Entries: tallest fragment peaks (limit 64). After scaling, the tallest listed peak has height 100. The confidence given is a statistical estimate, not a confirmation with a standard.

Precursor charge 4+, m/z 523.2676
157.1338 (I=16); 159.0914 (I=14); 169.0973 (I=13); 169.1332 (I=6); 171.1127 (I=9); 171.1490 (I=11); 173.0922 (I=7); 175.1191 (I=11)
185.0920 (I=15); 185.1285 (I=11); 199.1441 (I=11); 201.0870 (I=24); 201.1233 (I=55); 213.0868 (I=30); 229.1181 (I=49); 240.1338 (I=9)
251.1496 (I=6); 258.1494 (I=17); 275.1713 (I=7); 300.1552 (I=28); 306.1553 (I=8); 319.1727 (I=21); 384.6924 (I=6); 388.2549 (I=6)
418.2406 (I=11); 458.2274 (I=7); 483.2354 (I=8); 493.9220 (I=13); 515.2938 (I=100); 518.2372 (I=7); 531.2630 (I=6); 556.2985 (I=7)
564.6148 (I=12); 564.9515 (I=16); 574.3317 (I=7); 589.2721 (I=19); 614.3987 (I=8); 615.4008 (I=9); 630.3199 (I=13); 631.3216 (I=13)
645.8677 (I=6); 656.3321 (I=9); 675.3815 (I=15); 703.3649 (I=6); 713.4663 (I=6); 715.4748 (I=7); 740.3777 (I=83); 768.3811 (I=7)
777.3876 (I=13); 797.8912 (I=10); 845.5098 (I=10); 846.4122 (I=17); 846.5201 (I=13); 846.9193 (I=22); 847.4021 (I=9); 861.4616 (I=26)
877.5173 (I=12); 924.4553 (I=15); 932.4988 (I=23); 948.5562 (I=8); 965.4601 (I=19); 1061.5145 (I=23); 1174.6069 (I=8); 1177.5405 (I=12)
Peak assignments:
  175.12 y1 +R
  319.17 y3 +SG
  418.24 y4 +V
  515.29 y5 +P
  258.15 y5++
  630.32 y6 +D
  777.39 y7 +F
  924.46 y8 +F
  1061.51 y9 +H
  531.26 y9++
  1174.61 y10 +L
  656.33 y11++ +H
  740.38 y13++ +PA
  493.92 y13+++
  797.89 y14++ +D
  846.41 y15++ +P
  564.61 y15+++
  229.12 b2 +VE
  300.16 b3 +A
  201.12 a2
  169.10 internal PA
  171.11 internal AV
  173.09 internal EA-CO
  185.09 internal PD-CO
  201.09 internal EA
  213.09 internal PD
  251.15 internal HL
  306.16 internal PAH
  518.24 internal PDPAH
  556.30 internal PAHLH
  631.32 internal PDPAHL
  703.36 internal PAHLHF
  564.95 y15+++ isotope
  846.92 y15++ isotope
Best hit: VEAVPDPAHLHFFDPVSGR 99%
PTMs: none; Formula: C96H140N26O27; Calculated monoisotopic mass: 2089.0381 Da; Share of listed intensity explained: 68%; Bond coverage: 15 of 18; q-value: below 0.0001; Organism: Paracoccus denitrificans

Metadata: The sample was prepared from Paracoccus denitrificans SD1. Recorded for this sample: material: cells. The protease used was trypsin. The mass spectrometer used was Orbitrap Exploris 480, with HCD as the fragmentation method.